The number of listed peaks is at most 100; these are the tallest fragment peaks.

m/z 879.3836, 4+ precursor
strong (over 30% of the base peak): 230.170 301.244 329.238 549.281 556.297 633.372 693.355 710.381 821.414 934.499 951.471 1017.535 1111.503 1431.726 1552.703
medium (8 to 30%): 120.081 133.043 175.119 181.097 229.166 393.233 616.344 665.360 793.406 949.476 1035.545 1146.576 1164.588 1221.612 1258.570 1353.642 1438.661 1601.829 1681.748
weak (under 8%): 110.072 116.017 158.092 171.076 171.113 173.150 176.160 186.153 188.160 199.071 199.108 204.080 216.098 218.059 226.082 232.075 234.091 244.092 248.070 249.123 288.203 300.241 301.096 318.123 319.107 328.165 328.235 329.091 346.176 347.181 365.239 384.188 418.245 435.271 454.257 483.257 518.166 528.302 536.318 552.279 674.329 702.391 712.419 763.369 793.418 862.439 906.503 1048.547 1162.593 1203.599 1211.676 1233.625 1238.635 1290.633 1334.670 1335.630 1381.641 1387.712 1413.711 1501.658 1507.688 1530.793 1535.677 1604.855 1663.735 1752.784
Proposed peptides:
1. [+229.1629]-YYHQLTEGC[+57.0215]GNEAC[+57.0215]TNEFC[+57.0215]ASC[+57.0215]PTFLR	99%
Mods: a TMT 6/10/11-plex tag on the N-terminus, carbamidomethylation on C9, carbamidomethylation on C14, carbamidomethylation on C19 and carbamidomethylation on C22
Formula: C146[13C]4H221N40[15N]O49S4
Mass error: +0.1 ppm
Share of listed intensity explained: 71%
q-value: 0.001
Observed mass: 3513.505 Da
Labelled peaks:
  110.072 imm(H)
  120.081 imm(F)
  133.043 imm(C(cam))
  158.092 y1-NH3
  171.113 internal-PT-CO
  175.119 y1
  181.097 internal-PT-H2O
  199.108 internal-PT
  204.080 internal-AC[+57.0215]-CO
  216.098 internal-TN
  218.059 internal-GC[+57.0215]
  226.082 internal-NE-H2O
  230.170 cleaved tag
  232.075 internal-AC[+57.0215]
  244.092 internal-NE
  248.070 internal-SC[+57.0215]
  249.123 internal-TF
  288.203 y2
  301.096 internal-C[+57.0215]AS-H2O
  319.107 internal-C[+57.0215]AS
  328.165 internal-PTF-H2O
  346.176 internal-PTF
  347.181 b3++
  365.239 a1
  393.233 b1
  418.245 y3-NH3
  435.271 y3
  528.302 a2
  536.318 y4
  556.297 b2
  616.344 y5-NH3
  633.372 y5
  665.360 a3
  693.355 b3
  793.406 y6
  793.418 a4
  821.414 b4
  906.503 a5
  934.499 b5
  951.471 y8
  1017.535 b6-H2O
  1035.545 b6
  1111.503 y9
  1146.576 b7-H2O
  1164.588 b7
  1203.599 b8-H2O
  1221.612 b8
  1258.570 y10
  1353.642 a9
  1381.641 b9
  1438.661 b10
  1501.658 y12
  1535.677 b11-NH3
  1552.703 b11
  1663.735 b12-H2O
  1681.748 b12
  1752.784 b13

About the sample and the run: The sample comes from Homo sapiens. Sample details: strain: hiPSC-derived retinal pigment epithelium (from IMR-90 fibroblast iPSCs); material: cells. Proteins were cut into peptides with trypsin. MS instrument: Q Exactive. The software merged each recognised isotope cluster into one peak at charge 1.